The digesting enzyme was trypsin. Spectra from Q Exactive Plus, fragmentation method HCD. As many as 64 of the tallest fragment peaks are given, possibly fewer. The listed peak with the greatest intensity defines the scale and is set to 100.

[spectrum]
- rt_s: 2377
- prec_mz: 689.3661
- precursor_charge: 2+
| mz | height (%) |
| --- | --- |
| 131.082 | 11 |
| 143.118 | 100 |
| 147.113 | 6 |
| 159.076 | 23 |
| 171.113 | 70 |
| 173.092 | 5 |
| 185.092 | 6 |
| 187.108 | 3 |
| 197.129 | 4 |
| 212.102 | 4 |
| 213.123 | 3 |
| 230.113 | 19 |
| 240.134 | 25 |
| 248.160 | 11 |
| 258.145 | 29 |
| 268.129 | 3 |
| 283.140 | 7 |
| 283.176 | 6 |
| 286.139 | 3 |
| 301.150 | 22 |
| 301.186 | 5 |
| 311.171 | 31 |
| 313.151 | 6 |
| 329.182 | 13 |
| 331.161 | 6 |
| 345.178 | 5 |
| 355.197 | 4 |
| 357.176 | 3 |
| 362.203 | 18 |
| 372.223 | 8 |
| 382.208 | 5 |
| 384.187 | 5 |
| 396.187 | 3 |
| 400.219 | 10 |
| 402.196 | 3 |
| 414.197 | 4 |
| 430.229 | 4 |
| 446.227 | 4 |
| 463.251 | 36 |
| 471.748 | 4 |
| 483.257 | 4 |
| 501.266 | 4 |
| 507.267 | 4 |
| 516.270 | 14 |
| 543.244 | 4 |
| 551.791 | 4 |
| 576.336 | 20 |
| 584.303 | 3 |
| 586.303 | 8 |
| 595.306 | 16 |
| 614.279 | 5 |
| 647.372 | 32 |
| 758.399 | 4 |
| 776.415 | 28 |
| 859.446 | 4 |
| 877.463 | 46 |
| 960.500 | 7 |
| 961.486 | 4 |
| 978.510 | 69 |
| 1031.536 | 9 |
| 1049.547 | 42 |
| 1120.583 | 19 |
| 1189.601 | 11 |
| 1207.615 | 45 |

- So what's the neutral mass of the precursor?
  The calculation (m/z − 1.00728) × 2 returns 1376.718 Da.

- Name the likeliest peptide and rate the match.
  AVSAATTEALTNTK
Confidence: firm
Competing matches: none found

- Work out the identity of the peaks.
  147.11 y1, 248.16 y2, 362.20 y3, 463.25 y4, 576.34 y5, 647.37 y6, 776.42 y7, 877.46 y8, 978.51 y9, 1049.55 y10, 1120.58 y11, 1207.62 y12, 171.11 b2, 258.15 b3, 329.18 b4, 400.22 b5, 501.27 b6, 345.18 y3-NH3, 446.23 y4-NH3, 758.40 y7-H2O, 859.45 y8-H2O, 430.23 y8-H2O++, 960.50 y9-H2O, 961.49 y9-NH3, 1031.54 y10-H2O, 516.27 y10-H2O++, 551.79 y11-H2O++, 1189.60 y12-H2O, 595.31 y12-H2O++, 240.13 b3-H2O, 311.17 b4-H2O, 382.21 b5-H2O, 483.26 b6-H2O, 584.30 b7-H2O, 143.12 a2, 301.19 a4, 372.22 a5, 131.08 int SA-CO, 159.08 int SA, 173.09 int AT, 187.11 int VS, 212.10 int SAA-H2O, 230.11 int SAA, 331.16 int SAAT

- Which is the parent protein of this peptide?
  Giardin subunit beta (P15518, Giardia intestinalis), residues 200 to 213; number of other genes with the same peptide: 311.

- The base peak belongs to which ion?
  mz=143.118; ion=a2; description=the first 2 residues (AV), charge 1+, minus CO

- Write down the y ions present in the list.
  y1, y2, y3, y4, y5, y6, y7, y8, y9, y10, y11 and y12.

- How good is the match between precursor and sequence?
  Error +2.1 ppm vs. calculated m/z 689.3646.